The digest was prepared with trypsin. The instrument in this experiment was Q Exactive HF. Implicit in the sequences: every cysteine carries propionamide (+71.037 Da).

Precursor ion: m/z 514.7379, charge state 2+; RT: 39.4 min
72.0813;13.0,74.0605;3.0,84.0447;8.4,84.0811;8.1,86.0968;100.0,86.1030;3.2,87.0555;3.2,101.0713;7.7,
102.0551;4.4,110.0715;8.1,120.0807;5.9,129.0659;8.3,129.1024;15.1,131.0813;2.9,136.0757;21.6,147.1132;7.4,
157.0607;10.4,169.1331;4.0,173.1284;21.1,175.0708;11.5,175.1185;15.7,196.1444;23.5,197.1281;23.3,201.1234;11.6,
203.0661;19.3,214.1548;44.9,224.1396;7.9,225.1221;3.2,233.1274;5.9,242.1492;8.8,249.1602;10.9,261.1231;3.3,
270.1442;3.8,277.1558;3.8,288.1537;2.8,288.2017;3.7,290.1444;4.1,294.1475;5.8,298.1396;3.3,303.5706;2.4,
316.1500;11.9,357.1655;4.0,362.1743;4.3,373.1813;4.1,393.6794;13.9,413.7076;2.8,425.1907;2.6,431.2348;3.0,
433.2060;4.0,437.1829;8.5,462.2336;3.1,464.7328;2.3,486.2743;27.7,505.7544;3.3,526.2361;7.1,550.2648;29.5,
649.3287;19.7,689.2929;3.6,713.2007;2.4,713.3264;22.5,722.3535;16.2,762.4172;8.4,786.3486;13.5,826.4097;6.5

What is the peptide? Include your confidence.
SDLYLM[Oxidation]DR
Match probability: 0.99

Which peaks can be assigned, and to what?
175.1185 y1+, 290.1444 y2+, 437.1829 y3+, 550.2648 y4+, 713.3264 y5+, 357.1655 y5++, 826.4097 y6+, 413.7076 y6++, 203.0661 b2+, 316.1500 b3+, 373.1813 y3-CH4SO+, 649.3287 y5-CH4SO+, 762.4172 y6-CH4SO+, 298.1396 b3-H2O+, 175.0708 a2+, 288.1537 a3+, 86.0968 immonium L/I, 136.0757 immonium Y
Probable second peptide in the scan: QIPYTMM[Oxidation]K, charge 2, m/z 514.25; its peaks: 147.1132 y1+, 242.1492 b2+, 294.1475 y2+, 425.1907 y3+, 526.2361 y4+, 689.2929 y5+, 786.3486 y6+